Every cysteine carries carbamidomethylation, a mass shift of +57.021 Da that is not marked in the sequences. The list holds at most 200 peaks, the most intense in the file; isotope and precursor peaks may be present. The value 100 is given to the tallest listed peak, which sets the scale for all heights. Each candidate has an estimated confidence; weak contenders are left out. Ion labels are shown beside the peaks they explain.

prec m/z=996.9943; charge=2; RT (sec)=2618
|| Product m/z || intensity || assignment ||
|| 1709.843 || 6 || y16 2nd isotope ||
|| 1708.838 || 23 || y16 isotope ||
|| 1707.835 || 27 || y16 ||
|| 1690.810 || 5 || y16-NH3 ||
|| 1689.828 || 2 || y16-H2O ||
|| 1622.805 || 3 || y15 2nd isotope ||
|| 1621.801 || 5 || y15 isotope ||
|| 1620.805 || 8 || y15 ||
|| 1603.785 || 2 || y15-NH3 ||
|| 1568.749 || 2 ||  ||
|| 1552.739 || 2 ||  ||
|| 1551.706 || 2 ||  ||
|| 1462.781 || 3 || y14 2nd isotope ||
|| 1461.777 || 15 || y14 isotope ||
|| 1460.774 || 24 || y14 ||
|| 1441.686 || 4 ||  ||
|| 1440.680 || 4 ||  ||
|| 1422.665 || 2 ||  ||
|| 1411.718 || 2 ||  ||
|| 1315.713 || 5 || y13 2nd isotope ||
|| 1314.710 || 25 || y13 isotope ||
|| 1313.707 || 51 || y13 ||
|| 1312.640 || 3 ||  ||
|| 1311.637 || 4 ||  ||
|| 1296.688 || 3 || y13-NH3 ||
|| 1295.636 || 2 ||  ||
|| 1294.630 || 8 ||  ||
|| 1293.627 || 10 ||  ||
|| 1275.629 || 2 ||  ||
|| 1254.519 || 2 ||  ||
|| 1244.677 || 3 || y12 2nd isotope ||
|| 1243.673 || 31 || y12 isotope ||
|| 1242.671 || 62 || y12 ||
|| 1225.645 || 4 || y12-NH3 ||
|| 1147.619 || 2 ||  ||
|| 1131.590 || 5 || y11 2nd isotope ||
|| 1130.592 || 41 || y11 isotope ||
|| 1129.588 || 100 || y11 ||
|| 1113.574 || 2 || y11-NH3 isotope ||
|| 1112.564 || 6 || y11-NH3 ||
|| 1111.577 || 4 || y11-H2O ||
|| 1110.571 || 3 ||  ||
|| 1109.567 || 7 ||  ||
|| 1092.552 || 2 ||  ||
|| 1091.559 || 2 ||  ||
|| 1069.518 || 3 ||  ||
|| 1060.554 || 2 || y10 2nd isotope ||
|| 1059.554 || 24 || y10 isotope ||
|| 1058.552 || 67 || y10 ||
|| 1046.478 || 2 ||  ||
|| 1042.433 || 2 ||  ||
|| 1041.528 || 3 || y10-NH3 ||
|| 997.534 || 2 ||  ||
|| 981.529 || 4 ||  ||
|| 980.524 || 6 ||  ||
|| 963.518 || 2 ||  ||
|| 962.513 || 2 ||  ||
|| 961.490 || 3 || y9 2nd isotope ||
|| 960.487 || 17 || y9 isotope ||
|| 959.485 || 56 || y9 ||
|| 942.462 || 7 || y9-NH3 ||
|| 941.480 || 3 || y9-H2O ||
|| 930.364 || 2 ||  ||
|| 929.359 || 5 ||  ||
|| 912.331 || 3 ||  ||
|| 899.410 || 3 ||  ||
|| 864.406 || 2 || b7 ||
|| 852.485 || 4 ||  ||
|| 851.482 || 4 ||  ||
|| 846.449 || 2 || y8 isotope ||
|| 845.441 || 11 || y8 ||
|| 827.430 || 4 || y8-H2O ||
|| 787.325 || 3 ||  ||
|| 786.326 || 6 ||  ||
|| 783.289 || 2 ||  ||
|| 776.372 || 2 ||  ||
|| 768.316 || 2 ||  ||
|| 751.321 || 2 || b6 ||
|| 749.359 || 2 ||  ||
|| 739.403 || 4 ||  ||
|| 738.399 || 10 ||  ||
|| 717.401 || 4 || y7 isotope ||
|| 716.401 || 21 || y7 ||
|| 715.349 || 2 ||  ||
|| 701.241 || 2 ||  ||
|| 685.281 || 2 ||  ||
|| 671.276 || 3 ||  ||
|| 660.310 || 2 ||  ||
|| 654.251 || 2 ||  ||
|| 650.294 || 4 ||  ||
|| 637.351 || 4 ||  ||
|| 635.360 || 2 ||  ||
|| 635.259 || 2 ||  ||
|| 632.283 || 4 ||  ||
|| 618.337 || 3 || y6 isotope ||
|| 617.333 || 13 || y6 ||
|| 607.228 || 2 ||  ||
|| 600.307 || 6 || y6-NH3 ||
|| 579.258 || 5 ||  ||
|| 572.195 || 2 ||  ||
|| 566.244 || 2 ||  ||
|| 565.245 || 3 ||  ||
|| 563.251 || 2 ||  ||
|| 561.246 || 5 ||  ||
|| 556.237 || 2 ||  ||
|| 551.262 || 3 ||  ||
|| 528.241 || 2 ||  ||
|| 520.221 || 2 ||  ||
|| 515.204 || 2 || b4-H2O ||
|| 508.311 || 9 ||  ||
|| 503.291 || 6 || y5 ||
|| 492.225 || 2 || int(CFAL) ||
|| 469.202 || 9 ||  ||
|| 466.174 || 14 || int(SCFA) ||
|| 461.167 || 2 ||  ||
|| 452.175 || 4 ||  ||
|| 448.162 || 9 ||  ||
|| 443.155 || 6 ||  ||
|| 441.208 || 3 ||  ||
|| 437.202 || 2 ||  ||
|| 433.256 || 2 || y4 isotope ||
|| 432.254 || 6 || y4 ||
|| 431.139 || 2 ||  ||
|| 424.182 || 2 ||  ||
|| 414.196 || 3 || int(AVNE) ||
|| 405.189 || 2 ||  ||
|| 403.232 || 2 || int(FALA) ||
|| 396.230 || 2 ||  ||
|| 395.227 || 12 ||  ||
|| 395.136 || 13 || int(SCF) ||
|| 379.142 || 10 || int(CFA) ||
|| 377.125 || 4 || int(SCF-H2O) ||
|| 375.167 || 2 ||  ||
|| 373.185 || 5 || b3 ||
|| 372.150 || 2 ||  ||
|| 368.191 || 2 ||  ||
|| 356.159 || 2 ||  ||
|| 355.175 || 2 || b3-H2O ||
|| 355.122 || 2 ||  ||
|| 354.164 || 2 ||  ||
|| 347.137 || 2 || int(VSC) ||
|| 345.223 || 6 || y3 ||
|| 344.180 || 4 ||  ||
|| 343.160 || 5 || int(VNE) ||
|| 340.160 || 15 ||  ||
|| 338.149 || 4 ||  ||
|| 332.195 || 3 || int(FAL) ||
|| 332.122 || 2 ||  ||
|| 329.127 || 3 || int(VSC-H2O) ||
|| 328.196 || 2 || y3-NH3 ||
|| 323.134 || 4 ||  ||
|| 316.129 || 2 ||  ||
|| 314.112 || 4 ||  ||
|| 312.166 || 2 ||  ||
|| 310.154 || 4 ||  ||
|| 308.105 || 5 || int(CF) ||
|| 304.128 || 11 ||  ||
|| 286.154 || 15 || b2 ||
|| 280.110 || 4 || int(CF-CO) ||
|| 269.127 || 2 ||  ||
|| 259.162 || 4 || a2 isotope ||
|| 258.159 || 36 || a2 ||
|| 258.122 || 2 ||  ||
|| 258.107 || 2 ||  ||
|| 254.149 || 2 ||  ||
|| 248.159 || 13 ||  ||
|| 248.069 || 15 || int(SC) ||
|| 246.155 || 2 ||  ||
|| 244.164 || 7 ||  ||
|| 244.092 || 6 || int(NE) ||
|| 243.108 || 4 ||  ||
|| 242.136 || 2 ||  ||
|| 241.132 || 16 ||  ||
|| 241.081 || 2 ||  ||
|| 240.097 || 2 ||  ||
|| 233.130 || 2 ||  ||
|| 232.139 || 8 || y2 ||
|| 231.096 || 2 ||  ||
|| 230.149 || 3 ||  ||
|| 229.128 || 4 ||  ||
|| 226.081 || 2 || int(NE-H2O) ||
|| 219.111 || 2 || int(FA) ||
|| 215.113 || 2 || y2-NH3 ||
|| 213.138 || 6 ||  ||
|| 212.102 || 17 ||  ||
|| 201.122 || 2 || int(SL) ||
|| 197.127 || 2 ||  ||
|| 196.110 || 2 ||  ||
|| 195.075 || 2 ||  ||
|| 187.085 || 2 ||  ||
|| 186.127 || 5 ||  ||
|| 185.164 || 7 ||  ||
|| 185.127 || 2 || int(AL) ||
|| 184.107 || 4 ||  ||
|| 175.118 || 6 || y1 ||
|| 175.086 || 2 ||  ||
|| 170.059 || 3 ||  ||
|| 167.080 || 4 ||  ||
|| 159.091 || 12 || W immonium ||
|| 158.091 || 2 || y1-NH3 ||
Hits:
- WVSCFALAVNEVNASLGR, probability 99%
Molecular formula: C88H137N25O26S
Precursor error: -7.4 ppm
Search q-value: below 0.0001
Taxon: Flavobacterium johnsoniae
Measured neutral mass: 1991.974 Da
Order not shown by the fragments: W1-V2

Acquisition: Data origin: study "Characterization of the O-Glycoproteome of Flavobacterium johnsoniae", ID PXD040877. Species of origin: Flavobacterium johnsoniae UW101. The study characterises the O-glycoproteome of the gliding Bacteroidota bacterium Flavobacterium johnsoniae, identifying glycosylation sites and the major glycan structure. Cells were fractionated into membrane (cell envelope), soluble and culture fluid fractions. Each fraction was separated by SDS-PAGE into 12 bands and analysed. Recorded for this sample: strain: UW101; material: soluble fraction; extract: SDS-PAGE gel bands, trypsin digest. enzyme=trypsin. The experiment used Orbitrap Fusion Lumos as its mass spectrometer.